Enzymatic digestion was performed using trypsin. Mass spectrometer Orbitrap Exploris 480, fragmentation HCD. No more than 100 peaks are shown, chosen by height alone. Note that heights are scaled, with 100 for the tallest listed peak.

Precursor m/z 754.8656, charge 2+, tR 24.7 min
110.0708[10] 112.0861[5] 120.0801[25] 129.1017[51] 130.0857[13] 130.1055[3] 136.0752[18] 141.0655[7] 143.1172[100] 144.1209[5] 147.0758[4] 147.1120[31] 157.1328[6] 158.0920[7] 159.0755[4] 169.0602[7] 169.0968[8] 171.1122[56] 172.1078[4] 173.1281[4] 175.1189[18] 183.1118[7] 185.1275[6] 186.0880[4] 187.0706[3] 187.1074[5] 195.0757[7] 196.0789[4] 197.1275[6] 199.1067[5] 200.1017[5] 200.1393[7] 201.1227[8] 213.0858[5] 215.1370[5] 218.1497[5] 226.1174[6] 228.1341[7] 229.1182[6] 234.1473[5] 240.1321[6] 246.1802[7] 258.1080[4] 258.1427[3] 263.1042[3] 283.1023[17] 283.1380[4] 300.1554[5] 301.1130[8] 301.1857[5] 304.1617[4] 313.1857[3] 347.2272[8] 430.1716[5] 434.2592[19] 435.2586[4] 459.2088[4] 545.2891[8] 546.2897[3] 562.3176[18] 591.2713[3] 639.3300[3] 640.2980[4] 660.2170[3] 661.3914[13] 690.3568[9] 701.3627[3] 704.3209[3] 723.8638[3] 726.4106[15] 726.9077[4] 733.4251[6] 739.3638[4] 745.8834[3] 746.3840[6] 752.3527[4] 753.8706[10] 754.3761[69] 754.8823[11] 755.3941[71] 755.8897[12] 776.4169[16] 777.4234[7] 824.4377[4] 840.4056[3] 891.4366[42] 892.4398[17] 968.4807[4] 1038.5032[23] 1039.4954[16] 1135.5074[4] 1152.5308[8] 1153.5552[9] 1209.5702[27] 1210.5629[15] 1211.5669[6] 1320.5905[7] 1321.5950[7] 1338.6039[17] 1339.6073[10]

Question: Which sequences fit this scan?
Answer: AVEGNFDDVQSTVK
Posterior probability: 99%

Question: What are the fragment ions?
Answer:
147.1120  y1
246.1802  y2
347.2272  y3
434.2592  y4
562.3176  y5
661.3914  y6
776.4169  y7
891.4366  y8
1038.5032  y9
1209.5702  y11
1338.6039  y12
171.1122  b2
300.1554  b3
129.1017  y1-H2O
130.0857  y1-NH3
545.2891  y5-NH3
1320.5905  y12-H2O
1321.5950  y12-NH3
143.1172  a2
159.0755  internal EG-CO
169.0602  internal EG-H2O
173.1281  internal TV-CO
183.1118  internal TV-H2O
187.0706  internal EG
200.1393  internal VQ-CO
201.1227  internal TV
228.1341  internal VQ
229.1182  internal VE
283.1023  internal EGN-H2O
301.1130  internal EGN
120.0801  F immonium
130.1055  y1-H2O M+1
144.1209  a2 M+1
435.2586  y4 M+1
546.2897  y5-NH3 M+1
777.4234  y7 M+1
892.4398  y8 M+1
1210.5629  y11 M+1
1211.5669  y11 M+2
1339.6073  y12 M+1

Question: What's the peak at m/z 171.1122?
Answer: The peak at m/z 171.1122 is assigned to b2, which represents the first 2 residues (AV), charge 1+.

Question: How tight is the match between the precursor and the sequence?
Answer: Referenced to the computed m/z of 754.8650, the error is +0.8 ppm.

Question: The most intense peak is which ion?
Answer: The peak at m/z 143.1172 is the ion a2, which here means the first 2 residues (AV), charge 1+, minus CO.